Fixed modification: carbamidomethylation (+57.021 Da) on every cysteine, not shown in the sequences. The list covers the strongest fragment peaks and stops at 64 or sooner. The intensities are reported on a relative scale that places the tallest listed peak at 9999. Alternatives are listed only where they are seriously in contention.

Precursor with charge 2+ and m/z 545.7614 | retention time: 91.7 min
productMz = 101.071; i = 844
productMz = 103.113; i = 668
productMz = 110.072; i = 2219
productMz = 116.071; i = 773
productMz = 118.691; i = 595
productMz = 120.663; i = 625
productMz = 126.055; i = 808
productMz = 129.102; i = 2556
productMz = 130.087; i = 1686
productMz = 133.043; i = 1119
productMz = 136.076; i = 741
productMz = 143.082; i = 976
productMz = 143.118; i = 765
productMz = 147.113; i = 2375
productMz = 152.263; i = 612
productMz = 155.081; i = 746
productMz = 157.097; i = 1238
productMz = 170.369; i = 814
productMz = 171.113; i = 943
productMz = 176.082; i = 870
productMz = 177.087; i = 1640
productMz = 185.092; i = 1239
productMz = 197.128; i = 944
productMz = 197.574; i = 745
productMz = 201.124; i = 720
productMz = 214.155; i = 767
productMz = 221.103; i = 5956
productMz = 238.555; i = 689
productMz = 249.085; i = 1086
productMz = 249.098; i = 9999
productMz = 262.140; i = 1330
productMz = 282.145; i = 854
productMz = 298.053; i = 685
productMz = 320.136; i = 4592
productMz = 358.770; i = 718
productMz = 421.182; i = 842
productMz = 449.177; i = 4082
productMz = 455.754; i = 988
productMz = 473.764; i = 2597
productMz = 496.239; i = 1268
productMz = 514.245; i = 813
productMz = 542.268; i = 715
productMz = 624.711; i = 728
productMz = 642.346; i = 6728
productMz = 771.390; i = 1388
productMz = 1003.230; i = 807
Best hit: (-17.03)-QHAEPPSVDK
Certainty: 99%
Other candidates: -
PTMs: cyclisation to pyroglutamate on the N-terminus
Precursor mass error: -0.8 ppm
Bond coverage: 5 of 9
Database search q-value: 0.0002
Protein: Bm10549 (Bm10549, A0A0K0INM4)
Position in protein: 86-95
Order not fixed by the main ion series: Q1-H2, P5-V8
Fragment matches:
| m/z | ion |
|---|---|
| 101.071 | Q immonium |
| 110.072 | H immonium |
| 129.102 | y1-H2O |
| 130.087 | y1-NH3 |
| 147.113 | y1 |
| 157.097 | int. PS-CO |
| 185.092 | int. PS |
| 221.103 | a2 |
| 249.098 | b2 |
| 262.140 | y2 |
| 282.145 | int. PPS |
| 320.136 | b3 |
| 421.182 | a4 |
| 449.177 | b4 |
| 496.239 | int. PPSVD |
| 642.346 | y6 |
| 771.390 | y7 |

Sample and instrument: This sample is of Brugia malayi origin. Recorded for this sample: material: whole worms; time: adult male; treatment: PNGase F deglycosylation in 18O water; extract: total tryptic peptides (no enrichment). Protease: trypsin. Instrument of acquisition: Q Exactive.